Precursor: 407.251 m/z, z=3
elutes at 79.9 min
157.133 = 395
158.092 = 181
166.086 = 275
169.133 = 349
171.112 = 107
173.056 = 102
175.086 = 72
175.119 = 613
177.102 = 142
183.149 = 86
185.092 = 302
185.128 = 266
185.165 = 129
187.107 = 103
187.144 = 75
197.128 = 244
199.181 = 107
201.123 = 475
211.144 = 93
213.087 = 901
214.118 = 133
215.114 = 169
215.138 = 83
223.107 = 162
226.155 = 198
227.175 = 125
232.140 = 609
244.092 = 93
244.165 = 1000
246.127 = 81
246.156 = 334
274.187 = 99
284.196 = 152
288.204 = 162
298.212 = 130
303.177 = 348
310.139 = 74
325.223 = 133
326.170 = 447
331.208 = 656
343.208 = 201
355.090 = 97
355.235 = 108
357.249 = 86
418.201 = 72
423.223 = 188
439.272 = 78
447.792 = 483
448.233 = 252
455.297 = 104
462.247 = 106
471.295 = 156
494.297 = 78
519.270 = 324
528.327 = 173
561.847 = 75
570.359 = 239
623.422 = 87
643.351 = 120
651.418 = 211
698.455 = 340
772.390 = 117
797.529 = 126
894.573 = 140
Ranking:
1) PDLPVKVNLPK (confidence 0.99)
Explained intensity: 36%; Cleavages seen: 9 of 10; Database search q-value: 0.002; Source protein: Electron transfer flavoprotein-ubiquinone oxidoreductase (SPO0316, Q5LXA0); Taxon: Ruegeria pomeroyi; Termini: one end was not made by the enzyme
Identified fragments:
mz,ion
185.092,a2
213.087,b2
226.155,y2-18
244.165,y2
325.223,int PVK
326.170,b3
357.249,y3
423.223,b4
447.792,y8^2
455.297,int KVNL
471.295,y4
561.847,y10^2
570.359,y5
651.418,int PVKVNL
698.455,y6
797.529,y7
894.573,y8

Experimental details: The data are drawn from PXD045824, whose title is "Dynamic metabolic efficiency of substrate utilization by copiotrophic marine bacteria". The study covers Alteromonas macleodii and Ruegeria pomeroyi DSS-3. Recorded for this sample: strain: DSS-3; material: cells; medium: acetate. The enzyme used for digestion was trypsin. Mass spectrometer: Orbitrap Fusion.